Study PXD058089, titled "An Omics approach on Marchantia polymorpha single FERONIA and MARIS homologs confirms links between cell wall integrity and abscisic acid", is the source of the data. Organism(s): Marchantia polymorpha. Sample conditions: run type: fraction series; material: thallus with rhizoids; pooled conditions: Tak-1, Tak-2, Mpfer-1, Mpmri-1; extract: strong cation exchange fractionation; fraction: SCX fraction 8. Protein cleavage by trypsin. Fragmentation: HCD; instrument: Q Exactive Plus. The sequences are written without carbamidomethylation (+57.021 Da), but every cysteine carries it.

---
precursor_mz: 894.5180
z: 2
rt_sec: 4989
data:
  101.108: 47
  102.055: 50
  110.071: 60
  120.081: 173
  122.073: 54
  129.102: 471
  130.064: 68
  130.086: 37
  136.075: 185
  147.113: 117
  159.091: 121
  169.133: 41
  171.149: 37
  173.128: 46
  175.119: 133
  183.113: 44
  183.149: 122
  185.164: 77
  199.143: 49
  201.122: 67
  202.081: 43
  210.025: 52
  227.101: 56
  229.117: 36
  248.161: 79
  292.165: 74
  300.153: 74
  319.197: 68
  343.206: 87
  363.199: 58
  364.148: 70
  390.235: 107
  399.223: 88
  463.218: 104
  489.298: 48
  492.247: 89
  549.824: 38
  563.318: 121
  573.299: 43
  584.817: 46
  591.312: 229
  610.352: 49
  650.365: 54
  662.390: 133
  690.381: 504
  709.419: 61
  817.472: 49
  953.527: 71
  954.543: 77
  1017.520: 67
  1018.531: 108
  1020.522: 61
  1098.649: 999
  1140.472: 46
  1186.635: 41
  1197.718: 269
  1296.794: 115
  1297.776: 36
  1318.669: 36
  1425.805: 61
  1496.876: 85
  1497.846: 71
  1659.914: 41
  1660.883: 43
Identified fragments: 1098.649 is y11 | 690.381 is b6 | 129.102 is y1-H2O | 1197.718 is y12 | 591.312 is b5 | 136.075 is immonium Y | 662.390 is a6 | 563.318 is a5 | 147.113 is y1 | 1296.794 is y13 | 390.235 is y4 | 463.218 is YAEV internal | 492.247 is b4 | 399.223 is AEVV internal | 1496.876 is y15 | 248.161 is y2 | 954.543 is b9-NH3 | 300.153 is AEV internal | 292.165 is b2 | 953.527 is b9-H2O | 364.148 is YAE internal | 319.197 is y3 | 201.122 is EV-CO internal | 1425.805 is y14 | 363.199 is b3 | 650.365 is b12²⁺ | 102.055 is immonium E | 199.143 is VV internal | 610.352 is PALTNL internal | 817.472 is y8 | 489.298 is y5 | 101.108 is a1 | 584.817 is b11-H2O²⁺ | 573.299 is b5-H2O | 1659.914 is y16 | 1186.635 is b11 | 549.824 is y11²⁺ | 130.086 is y1-NH3 | 171.149 is VV-CO internal | 229.117 is EV internal
Rank 1: KYAEVVPALTNLVAATK, probability 99%
Precursor error: +1.2 ppm; Intensity explained: 74%; Bond coverage: 13 of 16; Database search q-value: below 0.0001; Residues the ladder does not order: P7-L9, T10-N11